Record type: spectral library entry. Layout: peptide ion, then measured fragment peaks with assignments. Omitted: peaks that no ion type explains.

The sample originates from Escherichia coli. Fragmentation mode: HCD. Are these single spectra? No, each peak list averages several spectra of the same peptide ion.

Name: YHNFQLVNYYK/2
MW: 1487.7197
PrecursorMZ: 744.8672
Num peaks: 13
110.072 466 immonium H
120.081 278 immonium F
129.103 435 y1-18
130.087 159 y1-17
136.076 999 immonium Y
147.113 291 y1
273.135 139 a2
301.130 539 b2
310.178 131 y2
415.173 118 b3
587.282 96 y4
1171.585 74 y9-17
1188.605 127 y9
ID confidence: 99%

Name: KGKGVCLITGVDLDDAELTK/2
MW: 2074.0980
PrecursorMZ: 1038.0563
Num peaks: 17
147.113 96 y1
186.124 75 b2
248.160 98 y2
258.144 68 internal TGV
361.245 89 y3
561.321 169 y5
676.346 138 y6
791.371 146 y7
904.461 118 y8
1019.492 328 y9
1118.555 110 y10
1175.585 549 y11
1258.632 303 y12-18
1276.633 999 y12
1389.713 431 y13
1502.789 104 y14
1503.802 113 y14 isotope
ID confidence: 99%

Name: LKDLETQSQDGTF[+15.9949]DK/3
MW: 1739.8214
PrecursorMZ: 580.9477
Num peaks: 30
129.100 999 y1-18
130.085 187 y1-17
147.111 474 y1
201.120 293 internal DL-28
229.116 111 internal DL
230.111 245 internal TQ
242.184 206 b2
244.126 124 y2-18
262.137 463 y2
263.137 110 y2 isotope
341.691 101 b6-18(2+)
357.210 235 b3
358.156 166 internal DLE
425.201 224 y3
470.291 209 b4
486.247 121 internal KDLE
513.256 111 b9-18(2+)
513.763 641 b9-17(2+)
565.256 136 y5-18
571.276 160 b10-17(2+)
571.785 115 b10-17(2+) isotope
583.266 598 y5
599.333 347 b5
682.376 156 b6-18
698.294 674 y6
700.387 125 b6
809.320 276 y7-17
826.346 148 y7
828.435 160 b7
913.378 702 y8
ID confidence: 99%